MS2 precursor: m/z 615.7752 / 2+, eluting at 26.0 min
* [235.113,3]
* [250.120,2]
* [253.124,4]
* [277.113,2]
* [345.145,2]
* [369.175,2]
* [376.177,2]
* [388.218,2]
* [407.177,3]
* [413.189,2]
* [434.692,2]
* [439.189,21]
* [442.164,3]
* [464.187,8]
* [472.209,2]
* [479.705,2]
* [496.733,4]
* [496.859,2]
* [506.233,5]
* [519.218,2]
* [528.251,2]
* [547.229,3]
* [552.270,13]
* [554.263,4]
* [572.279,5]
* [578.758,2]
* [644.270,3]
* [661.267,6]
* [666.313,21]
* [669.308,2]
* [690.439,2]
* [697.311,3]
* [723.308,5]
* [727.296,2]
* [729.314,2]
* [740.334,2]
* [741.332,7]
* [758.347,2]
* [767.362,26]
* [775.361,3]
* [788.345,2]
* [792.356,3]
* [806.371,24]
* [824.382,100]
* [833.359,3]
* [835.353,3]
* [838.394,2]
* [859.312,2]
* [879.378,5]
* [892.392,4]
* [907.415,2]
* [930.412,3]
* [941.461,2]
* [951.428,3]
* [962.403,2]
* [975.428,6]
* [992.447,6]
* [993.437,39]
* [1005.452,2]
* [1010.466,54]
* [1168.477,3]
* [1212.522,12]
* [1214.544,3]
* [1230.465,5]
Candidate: GYWGTNLGEPH
Conf.: 99%
PTMs: none | Mass error: -8.7 ppm | Share of listed intensity explained: 69% | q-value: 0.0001 | Source protein: Small ribosomal subunit protein uS5 (PDIGIT_LOCUS9171, A0A9W4XSM5) | Protein positions: 146-156 | Taxon: Periconia digitata | Neutral mass: 1229.536 Da | Cleavage: one end was not made by the enzyme
Labelled peaks:
* 253.124 = y2
* 439.189 = y4
* 552.270 = y5
* 666.313 = y6
* 767.362 = y7
* 824.382 = y8
* 1010.466 = y9
* 464.187 = b4
* 792.356 = b7
* 806.371 = y8-H2O
* 992.447 = y9-H2O
* 993.437 = y9-NH3
* 496.733 = y9-H2O 2+
* 578.758 = y10-NH3 2+
* 547.229 = b5-H2O
* 661.267 = b6-H2O

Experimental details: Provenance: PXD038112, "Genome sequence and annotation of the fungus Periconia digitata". Sample from Periconia digitata. Sample conditions: strain: Y3 (CNCM I-4278); material: mycelium. Proteins were proteolysed with trypsin. The spectra were recorded on timsTOF Pro.